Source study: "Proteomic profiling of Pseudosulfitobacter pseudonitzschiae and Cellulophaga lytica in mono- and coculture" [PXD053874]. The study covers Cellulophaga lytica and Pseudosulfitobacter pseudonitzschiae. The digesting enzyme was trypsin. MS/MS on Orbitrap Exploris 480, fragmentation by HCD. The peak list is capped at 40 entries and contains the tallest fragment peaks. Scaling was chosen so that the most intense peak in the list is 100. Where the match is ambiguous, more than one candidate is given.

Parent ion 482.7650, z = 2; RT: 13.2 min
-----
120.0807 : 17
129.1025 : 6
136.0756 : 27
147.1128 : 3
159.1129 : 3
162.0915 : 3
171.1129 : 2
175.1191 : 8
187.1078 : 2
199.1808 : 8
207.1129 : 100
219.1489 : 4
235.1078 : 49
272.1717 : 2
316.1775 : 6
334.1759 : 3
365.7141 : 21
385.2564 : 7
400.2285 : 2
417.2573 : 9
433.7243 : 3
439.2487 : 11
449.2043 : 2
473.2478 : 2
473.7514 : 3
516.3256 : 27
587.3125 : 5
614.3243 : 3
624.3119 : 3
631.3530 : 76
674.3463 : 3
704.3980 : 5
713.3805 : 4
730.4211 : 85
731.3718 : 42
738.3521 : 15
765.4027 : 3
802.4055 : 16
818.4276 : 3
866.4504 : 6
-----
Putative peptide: SFVDVNKR (confident)
Modified residues: none
Molecular formula: C42H69N13O13
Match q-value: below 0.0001
Protein match: Citrate synthase (Celly_2176, F0RF22)
Location: 420-427
Observed mass: 963.515 Da
Stretches of unproven order: N6-K7
Fragment ions: y1 (175.1191), y3 (417.2573), y4 (516.3256), y5 (631.3530), y5^2+ (316.1775), y6 (730.4211), y6^2+ (365.7141), y7^2+ (439.2487), b2 (235.1078), b3 (334.1759), b4 (449.2043), y3-17 (400.2285), y5-17 (614.3243), a2 (207.1129), Imm-F (120.0807)
Likely co-fragmented peptide: YAGSSDLPR, charge 2, m/z 483.24; its peaks: y2 (272.1717), y3 (385.2564), y5 (587.3125), y6 (674.3463), y7 (731.3718), y8 (802.4055)